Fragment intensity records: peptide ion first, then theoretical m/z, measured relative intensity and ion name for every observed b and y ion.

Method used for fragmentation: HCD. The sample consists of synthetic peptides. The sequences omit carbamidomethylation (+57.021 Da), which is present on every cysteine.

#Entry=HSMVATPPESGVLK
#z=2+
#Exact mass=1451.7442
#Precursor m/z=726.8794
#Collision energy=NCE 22
  m/z (Th)       Int. annotation
--------------------------------
    147.11        936         y1
    225.10       6332         b2
    260.20       1288         y2
    356.14       2474         b3
    416.29        188         y4
    455.21       5566         b4
    503.32       1128         y5
    526.24       3610         b5
    547.75        268     b11^2+
    597.28        538     b12^2+
    627.29       6298         b6
    653.83        250     b13^2+
    658.35        401     y13^2+
    729.41        398         y7
    826.47       9999         y8
    927.51       3781         y9
    950.44        569         b9
    998.55       5844        y10
   1094.49        348        b11
   1097.62       2837        y11
   1193.56        875        b12
   1228.66       4636        y12
   1306.65        803        b13
   1315.69       2153        y13

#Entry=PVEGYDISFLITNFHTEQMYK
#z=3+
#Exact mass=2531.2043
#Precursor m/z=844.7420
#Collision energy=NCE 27
  m/z (Th)       Int. annotation
--------------------------------
    147.11       1538         y1
    197.13       9999         b2
    310.18       2245         y2
    326.17       5073         b3
    383.19       1769         b4
    441.22        961         y3
    468.72        969      y7^2+
    542.25        475      y8^2+
    546.26       1191         b5
    569.28        612         y4
    599.27       1020      y9^2+
    649.80       1864     y10^2+
    661.28       2251         b6
    698.32        842         y5
    706.34       1594     y11^2+
    762.88        945     y12^2+
    774.37       1849         b7
    799.37       2788         y6
    836.41       1495     y13^2+
    861.40        945         b8
    879.93       3303     y14^2+
    917.95        407     b16^2+
    993.99       2396     y16^2+
   1008.47       1359         b9
   1046.50        701     b18^2+
   1075.52        944     y17^2+
   1083.49       1557         y8
   1104.03       3908     y18^2+
   1121.55       1866        b10
   1168.55       8402     y19^2+
   1197.54       2331         y9
   1218.08       1706     y20^2+
   1298.58       4592        y10
   1411.67       2339        y11
   1524.75       1059        y12
   1671.82        357        y13
   1758.85        755        y14

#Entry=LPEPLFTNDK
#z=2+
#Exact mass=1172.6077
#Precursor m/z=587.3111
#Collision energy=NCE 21
  m/z (Th)       Int. annotation
--------------------------------
    147.11        262         y1
    211.14       1317         b2
    262.14        128         y2
    340.19       3293         b3
    369.20        114      y6^2+
    376.18        184         y3
    417.72        422      y7^2+
    437.24        100         b4
    477.23        724         y4
    482.24        832      y8^2+
    530.77       9999      y9^2+
    550.32        200         b5
    624.30        592         y5
    697.39        233         b6
    737.38        176         y6
    798.44         53         b7
    834.44       5029         y7
    963.48       1793         y8
   1027.51        263         b9
   1060.53        503         y9

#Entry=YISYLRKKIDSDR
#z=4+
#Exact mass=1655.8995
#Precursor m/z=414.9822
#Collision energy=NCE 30
  m/z (Th)       Int. annotation
--------------------------------
    175.12       1322         y1
    277.15        273         b2
    290.15        124         y2
    303.15         58      y5^2+
    339.86         34      y8^3+
    364.19         65         b3
    367.20        321      y6^2+
    377.18       1742         y3
    377.56        452      y9^3+
    389.24        612      b9^3+
    431.91        933     y10^3+
    460.92       9999     y11^3+
    492.20       2092         y4
    498.62       2038     y12^3+
    509.29        392      y8^2+
    565.84       2285      y9^2+
    605.29       1316         y5
    647.37       1648     y10^2+
    690.88       3628     y11^2+
    733.38        141         y6
    861.48        106         y7

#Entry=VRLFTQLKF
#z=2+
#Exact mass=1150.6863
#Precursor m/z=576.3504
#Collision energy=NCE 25
  m/z (Th)       Int. annotation
--------------------------------
    166.09       2112         y1
    294.18       2209         y2
    407.27        540         y3
    493.81       1169      b8^2+
    617.38        693         b5
    745.44       3615         b6
    858.52       9999         b7
    986.61        477         b8

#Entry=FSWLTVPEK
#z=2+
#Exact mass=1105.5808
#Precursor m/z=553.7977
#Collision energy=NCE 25
  m/z (Th)       Int. annotation
--------------------------------
    147.11       1022         y1
    235.11       3637         b2
    276.16        117         y2
    373.21       6122         y3
    421.19       1335         b3
    436.75       3645      y7^2+
    472.28       1578         y4
    480.26        316      y8^2+
    534.27        570         b4
    573.32       6406         y5
    635.32        136         b5
    686.41       9999         y6
    734.39        352         b6
    872.49       8564         y7
    959.52       3562         y8